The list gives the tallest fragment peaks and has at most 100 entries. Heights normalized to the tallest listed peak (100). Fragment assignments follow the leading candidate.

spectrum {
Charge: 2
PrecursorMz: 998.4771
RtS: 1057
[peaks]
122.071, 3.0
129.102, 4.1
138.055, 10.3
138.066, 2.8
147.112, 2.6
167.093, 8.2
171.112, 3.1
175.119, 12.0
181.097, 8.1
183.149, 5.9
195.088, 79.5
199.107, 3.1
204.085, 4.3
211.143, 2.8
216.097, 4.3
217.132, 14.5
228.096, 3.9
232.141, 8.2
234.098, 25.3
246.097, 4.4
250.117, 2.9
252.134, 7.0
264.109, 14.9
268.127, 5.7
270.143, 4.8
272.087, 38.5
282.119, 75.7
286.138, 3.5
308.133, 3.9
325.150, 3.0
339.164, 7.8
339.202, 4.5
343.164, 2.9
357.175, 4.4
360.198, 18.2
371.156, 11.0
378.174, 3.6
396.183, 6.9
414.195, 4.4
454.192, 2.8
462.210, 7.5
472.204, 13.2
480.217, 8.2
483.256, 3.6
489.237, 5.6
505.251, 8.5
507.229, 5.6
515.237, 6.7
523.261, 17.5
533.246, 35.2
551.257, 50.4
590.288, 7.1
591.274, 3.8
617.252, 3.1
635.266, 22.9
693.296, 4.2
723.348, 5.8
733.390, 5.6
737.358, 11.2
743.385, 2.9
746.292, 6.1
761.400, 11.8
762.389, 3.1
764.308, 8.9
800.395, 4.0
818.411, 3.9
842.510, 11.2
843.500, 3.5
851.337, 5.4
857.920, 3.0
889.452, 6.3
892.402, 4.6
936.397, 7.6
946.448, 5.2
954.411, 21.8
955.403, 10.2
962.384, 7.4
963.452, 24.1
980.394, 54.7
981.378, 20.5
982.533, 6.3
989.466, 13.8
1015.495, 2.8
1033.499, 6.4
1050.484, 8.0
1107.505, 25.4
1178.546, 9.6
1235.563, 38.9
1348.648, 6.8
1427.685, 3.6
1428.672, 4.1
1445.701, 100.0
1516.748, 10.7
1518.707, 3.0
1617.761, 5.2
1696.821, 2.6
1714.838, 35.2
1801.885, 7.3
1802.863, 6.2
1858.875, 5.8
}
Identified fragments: y1 +R 175.119 | y2 +G 232.141 | y3 +Q 360.198 | y4 +E 489.237 | y5 +T 590.288 | y6 +F 737.358 | y8 +PE 963.452 | y9 +S 1050.484 | y10 +G 1107.505 | y11 +A 1178.546 | y12 +G 1235.563 | y13 +I 1348.648 | y14 +P 1445.701 | y14++ 723.348 | y15 +A 1516.748 | y17 +PT 1714.838 | y17++ 857.920 | y18 +S 1801.885 | y19 +G 1858.875 | b2 +HG 195.088 | b3 +S 282.119 | b5 +PT 480.217 | b6 +A 551.257 | b8 +PI 761.400 | b9 +G 818.411 | b10 +A 889.452 | b12 +GS 1033.499 | y14-H2O 1427.685 | y14-NH3 1428.672 | y17-H2O 1696.821 | b3-H2O 264.109 | b5-H2O 462.210 | b6-H2O 533.246 | b8-H2O 743.385 | b12-H2O 1015.495 | a2 167.093 | a6 523.261 | parent-H2O++ 989.466 | IG internal 171.112 | PT-H2O internal 181.097 | PI-CO internal 183.149 | PT internal 199.107 | PI internal 211.143 | AGS internal 216.097 | PTA-H2O internal 252.134 | SPT-H2O internal 268.127 | PTA internal 270.143 | SPT internal 286.138 | APIG internal 339.202 | SPTA internal 357.175 | GSPE internal 371.156 | PIGAGS internal 483.256
Candidate sequences:
#1 HGSPTAPIGAGSPEFTEQGR (very high)
Mods: none | Theoretical neutral mass: 1994.9446 Da | Cleavages seen: 17 of 19 | Organism: Mus musculus | Measured neutral mass: 1994.940 Da | Residues the ladder does not order: P4-T5, P13-E14

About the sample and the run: The sample was obtained from Mus musculus. The study asks how the histone H2A/H2B chaperone FACT silences endogenous retroviruses in mouse embryonic stem cells. To find Ssrp1 interaction partners, HA-tagged Ssrp1 was immunoprecipitated from mouse embryonic stem cells and compared with cells expressing the HA tag alone. Proteins were subjected to digestion with trypsin. The spectra come from Q Exactive, and fragmentation was by HCD.